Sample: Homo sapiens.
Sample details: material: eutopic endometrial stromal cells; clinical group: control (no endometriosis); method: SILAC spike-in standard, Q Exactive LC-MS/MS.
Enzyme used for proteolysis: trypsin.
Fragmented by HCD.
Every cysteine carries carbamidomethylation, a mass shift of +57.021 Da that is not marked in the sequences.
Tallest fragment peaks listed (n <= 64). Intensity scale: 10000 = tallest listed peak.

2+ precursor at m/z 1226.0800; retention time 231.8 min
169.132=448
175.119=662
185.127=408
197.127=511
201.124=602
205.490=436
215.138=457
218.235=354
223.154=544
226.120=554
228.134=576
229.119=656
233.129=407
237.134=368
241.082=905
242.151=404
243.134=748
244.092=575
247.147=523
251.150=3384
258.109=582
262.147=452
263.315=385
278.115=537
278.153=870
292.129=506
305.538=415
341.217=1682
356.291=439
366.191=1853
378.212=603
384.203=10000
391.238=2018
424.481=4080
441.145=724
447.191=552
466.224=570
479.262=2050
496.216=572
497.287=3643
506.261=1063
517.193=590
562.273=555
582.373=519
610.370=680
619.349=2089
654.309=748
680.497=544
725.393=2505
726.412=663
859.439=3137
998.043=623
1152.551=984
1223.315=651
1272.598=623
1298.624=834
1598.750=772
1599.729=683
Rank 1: FVHLLDQSDQDFQEELDLMK picked at isotope +1
Est. probability: 85%
Modifications: none | Matched intensity: 57% | Source protein: Ras GTPase-activating-like protein IQGAP1 (IQGAP1, P46940) | Protein's organism: Homo sapiens | Measured neutral mass: 2450.145 Da (M+1 peak)
Fragment ions:
- y2, 278.153
- y3, 391.238
- y4, 506.261
- y5, 619.349
- y9, 1152.551
- b2, 247.147
- b3, 384.203
- b4, 497.287
- b5, 610.370
- b6, 725.393
- b3-H2O, 366.191
- a5, 582.373
- LD-CO internal, 201.124
- EL-CO internal, 215.138
- HL-CO internal, 223.154
- LD internal, 229.119
- VH internal, 237.134
- EL internal, 243.134
- DQ internal, 244.092
- HL internal, 251.150
- QE internal, 258.109
- HLLD internal, 479.262